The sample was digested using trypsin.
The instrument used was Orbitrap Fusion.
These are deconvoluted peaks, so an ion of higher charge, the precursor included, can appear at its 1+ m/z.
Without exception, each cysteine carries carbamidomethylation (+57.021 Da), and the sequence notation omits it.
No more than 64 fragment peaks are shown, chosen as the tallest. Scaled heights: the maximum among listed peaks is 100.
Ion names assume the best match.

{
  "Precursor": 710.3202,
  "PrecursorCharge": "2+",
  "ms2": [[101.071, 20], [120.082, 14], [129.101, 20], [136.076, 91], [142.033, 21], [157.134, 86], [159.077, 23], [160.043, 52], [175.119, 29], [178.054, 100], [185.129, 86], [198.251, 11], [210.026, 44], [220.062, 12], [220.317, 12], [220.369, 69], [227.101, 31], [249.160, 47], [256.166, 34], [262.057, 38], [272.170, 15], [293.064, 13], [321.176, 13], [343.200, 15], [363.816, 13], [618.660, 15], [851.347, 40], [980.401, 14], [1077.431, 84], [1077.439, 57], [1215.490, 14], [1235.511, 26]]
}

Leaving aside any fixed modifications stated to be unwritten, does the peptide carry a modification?
Negative.

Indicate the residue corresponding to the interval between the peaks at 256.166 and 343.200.
Peak-to-peak difference 87.034; matches serine (S), residue mass 87.032.

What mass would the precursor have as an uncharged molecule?
1418.626 Da, from (m/z − 1.00728) × 2.

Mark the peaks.
175.12 = y1; 851.35 = y7; 980.40 = y8; 1077.44 = y9; 1235.51 = y11; 185.13 = b2; 256.17 = b3; 343.20 = b4; 157.13 = a2

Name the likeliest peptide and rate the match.
AIASPEGACCVER [99%]